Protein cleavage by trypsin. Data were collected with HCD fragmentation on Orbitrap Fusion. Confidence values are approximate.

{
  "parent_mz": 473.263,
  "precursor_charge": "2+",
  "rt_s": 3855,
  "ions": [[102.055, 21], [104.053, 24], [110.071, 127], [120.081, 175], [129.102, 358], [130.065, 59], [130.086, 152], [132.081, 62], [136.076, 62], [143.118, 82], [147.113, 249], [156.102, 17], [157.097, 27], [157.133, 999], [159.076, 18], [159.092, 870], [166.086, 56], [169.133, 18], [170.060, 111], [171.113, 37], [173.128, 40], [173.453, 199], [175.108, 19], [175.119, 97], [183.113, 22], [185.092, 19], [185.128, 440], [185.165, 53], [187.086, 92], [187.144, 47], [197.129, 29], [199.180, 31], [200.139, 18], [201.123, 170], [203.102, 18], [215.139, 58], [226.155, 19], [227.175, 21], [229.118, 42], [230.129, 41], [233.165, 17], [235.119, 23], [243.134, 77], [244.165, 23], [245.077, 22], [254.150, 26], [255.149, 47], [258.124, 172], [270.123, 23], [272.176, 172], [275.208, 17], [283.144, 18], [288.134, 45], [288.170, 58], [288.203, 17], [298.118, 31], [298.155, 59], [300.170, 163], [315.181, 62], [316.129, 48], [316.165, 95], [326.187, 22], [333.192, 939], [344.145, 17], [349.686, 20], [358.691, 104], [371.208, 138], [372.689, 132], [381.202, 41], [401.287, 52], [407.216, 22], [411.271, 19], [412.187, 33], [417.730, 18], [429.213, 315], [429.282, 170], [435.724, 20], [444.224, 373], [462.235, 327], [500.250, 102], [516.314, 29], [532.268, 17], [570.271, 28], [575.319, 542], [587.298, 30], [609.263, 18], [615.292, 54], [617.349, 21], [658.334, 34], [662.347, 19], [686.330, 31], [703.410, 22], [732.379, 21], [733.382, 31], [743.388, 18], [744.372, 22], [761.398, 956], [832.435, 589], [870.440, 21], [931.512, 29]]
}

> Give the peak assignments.
y1 (147.113) | y2 (333.192) | y3 (462.235) | y4 (575.319) | y5 (761.398) | y5++ (381.202) | y6 (832.435) | b2 (185.128) | b3 (371.208) | y1-H2O (129.102) | y1-NH3 (130.086) | y2-H2O (315.181) | y2-NH3 (316.165) | y3-H2O (444.224) | y5-H2O (743.388) | y5-NH3 (744.372) | y5-NH3++ (372.689) | a2 (157.133) | int. LE-CO (215.139) | int. AW-CO (230.129) | int. LE (243.134) | int. AW (258.124) | int. WL-CO (272.176) | int. EW-CO (288.134) | int. EW-H2O (298.118) | int. WL (300.170) | int. EW (316.129) | int. WLE (429.213) | int. AWLE (500.250) | int. WLEW (615.292) | imm. E (102.055) | imm. W (159.092)

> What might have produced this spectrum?
LAWLEWK
ID confidence: 0.99
Alternatives: nothing close